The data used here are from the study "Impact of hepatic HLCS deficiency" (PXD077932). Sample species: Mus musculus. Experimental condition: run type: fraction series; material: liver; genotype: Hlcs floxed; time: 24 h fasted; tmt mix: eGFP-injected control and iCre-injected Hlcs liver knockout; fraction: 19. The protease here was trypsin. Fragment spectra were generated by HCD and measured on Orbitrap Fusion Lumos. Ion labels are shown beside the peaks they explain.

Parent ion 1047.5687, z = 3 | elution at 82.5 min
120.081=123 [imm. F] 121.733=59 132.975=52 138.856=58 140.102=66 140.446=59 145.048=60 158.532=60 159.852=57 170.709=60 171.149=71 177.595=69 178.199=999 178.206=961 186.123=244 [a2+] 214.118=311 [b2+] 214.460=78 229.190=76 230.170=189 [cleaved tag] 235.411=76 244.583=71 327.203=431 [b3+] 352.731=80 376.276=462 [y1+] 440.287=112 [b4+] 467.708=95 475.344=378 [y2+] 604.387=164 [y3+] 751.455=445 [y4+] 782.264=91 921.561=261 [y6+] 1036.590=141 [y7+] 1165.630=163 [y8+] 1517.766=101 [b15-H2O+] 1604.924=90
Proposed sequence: NVLIFDLGGGTFDVSILTIEDGIFEVK(+229.16), probability 0.90
Modified residues: a TMT 6/10/11-plex tag on K27
Chemical formula: C143[13C]4H231N30[15N]O44
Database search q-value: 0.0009
Measured neutral mass: 3139.684 Da
Residues the ladder does not order: N1-V2, F5-I19, G22-I23